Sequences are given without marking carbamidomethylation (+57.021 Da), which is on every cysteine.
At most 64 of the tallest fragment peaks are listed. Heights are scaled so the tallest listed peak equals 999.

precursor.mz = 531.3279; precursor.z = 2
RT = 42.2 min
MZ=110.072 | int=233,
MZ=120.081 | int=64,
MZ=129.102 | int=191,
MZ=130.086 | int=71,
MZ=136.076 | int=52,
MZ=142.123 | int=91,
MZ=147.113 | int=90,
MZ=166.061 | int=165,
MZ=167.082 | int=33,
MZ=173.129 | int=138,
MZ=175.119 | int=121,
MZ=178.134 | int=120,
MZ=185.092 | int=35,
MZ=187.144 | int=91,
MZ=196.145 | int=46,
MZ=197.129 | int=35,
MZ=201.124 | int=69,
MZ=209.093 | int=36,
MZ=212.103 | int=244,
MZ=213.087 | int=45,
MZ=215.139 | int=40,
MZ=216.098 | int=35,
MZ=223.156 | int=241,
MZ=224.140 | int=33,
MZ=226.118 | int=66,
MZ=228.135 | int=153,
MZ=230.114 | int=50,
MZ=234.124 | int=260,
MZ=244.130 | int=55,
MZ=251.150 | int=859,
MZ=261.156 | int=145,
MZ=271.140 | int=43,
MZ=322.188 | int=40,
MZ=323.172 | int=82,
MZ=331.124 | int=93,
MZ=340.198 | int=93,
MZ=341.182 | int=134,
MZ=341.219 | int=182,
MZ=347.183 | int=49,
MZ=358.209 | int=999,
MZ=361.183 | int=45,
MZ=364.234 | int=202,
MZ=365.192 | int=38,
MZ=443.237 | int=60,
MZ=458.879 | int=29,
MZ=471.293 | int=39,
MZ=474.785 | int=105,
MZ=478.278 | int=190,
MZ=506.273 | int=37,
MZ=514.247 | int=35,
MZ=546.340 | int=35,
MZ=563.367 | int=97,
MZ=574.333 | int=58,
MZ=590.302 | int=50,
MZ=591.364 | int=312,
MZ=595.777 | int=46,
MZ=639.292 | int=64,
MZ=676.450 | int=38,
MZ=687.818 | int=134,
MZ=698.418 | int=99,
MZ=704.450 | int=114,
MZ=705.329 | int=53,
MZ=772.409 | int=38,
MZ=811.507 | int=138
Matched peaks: 147.113 [y1 +K], 261.156 [y2 +N], 358.209 [y3 +P], 471.293 [y4 +I], 698.418 [y6 +NL], 811.507 [y7 +I], 474.785 [y8^2 +H], 251.150 [b2 +LH], 364.234 [b3 +I], 478.278 [b4 +N], 591.364 [b5 +L], 704.450 [b6 +I], 129.102 [y1-H2O], 130.086 [y1-NH3], 244.130 [y2-NH3], 340.198 [y3-H2O], 341.182 [y3-NH3], 574.333 [b5-NH3], 223.156 [a2], 563.367 [a5], 676.450 [a6], 212.103 [internal-PN], 228.135 [internal-IN], 341.219 [internal-INL], 365.192 [internal-HIN], 110.072 [imm. H]
Best match: LHINLIPNK - secure
Mods: none
Backbone bonds with an ion: 8 of 8
Residues whose order the peaks leave open: none

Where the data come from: The origin of the sample is Homo sapiens. Frag. method: HCD.